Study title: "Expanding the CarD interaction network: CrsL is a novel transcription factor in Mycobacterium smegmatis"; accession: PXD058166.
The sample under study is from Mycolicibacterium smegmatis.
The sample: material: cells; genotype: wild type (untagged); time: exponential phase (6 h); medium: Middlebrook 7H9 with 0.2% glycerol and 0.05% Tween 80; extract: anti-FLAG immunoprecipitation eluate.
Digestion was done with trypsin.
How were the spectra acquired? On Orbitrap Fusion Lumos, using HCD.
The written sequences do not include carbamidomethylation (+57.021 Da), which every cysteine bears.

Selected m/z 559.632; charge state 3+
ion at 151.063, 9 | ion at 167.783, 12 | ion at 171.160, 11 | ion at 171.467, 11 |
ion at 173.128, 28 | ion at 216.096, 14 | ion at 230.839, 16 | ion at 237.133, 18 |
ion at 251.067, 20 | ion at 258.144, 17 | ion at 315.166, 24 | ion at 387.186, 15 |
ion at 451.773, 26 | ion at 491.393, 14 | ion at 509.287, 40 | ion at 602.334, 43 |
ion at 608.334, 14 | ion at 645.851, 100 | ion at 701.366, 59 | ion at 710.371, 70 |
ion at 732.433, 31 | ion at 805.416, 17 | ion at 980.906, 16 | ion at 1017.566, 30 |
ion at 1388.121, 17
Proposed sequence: SGLESSVDGLSAKLASR (90%)
Mods: none
Molecular formula: C69H121N21O27
Matched intensity: 64%
Protein: ATP synthase subunit b (atpF, A0R204)
Residues: 142-158
Organism: Mycolicibacterium smegmatis
Precursor neutral mass: 1675.874 Da
Annotated peaks: y13 2+ = 645.85, y14 2+ = 710.37, y14-H2O 2+ = 701.37, y12 2+ = 602.33, y10 2+ = 509.29, y7 = 732.43, y10 = 1017.57, y9 2+ = 451.77, b3 = 258.14, b4 = 387.19